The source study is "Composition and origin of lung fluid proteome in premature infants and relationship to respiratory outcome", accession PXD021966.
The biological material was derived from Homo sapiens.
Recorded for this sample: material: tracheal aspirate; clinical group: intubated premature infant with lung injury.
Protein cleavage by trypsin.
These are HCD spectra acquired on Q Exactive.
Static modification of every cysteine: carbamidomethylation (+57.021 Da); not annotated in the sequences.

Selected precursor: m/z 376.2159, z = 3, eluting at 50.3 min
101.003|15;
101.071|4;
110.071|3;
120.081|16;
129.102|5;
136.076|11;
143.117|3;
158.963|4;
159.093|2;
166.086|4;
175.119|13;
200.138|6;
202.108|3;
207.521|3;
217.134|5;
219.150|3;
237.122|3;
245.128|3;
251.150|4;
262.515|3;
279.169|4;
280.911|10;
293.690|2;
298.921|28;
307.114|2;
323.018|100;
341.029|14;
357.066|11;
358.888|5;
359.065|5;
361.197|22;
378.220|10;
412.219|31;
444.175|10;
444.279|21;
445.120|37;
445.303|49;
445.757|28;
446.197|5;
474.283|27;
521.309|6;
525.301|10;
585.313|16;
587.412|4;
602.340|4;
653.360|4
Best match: KEPGLQIWR (99%)
Elemental formula: C52H83N15O13
Matched intensity: 23%
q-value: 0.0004
Peptide ends: one end was not made by the enzyme
Order not fixed by the main ion series: K1-G4
Peaks accounted for:
101.003|15 [?];
101.071|4 [imm Q];
110.071|3 [?];
120.081|16 [?];
129.102|5 [?];
136.076|11 [?];
143.117|3 [?];
158.963|4 [?];
159.093|2 [imm W];
166.086|4 [?];
175.119|13 [y1];
200.138|6 [?];
202.108|3 [?];
207.521|3 [?];
217.134|5 [?];
219.150|3 [?];
237.122|3 [?];
245.128|3 [?];
251.150|4 [?];
262.515|3 [?];
279.169|4 [?];
280.911|10 [?];
293.690|2 [?];
298.921|28 [?];
307.114|2 [?];
323.018|100 [?];
341.029|14 [?];
357.066|11 [?];
358.888|5 [?];
359.065|5 [?];
361.197|22 [y2];
378.220|10 [?];
412.219|31 [b4];
444.175|10 [?];
444.279|21 [?];
445.120|37 [?];
445.303|49 [?];
445.757|28 [?];
446.197|5 [?];
474.283|27 [y3];
521.309|6 [?];
525.301|10 [b5];
585.313|16 [y4-NH3];
587.412|4 [?];
602.340|4 [y4];
653.360|4 [b6]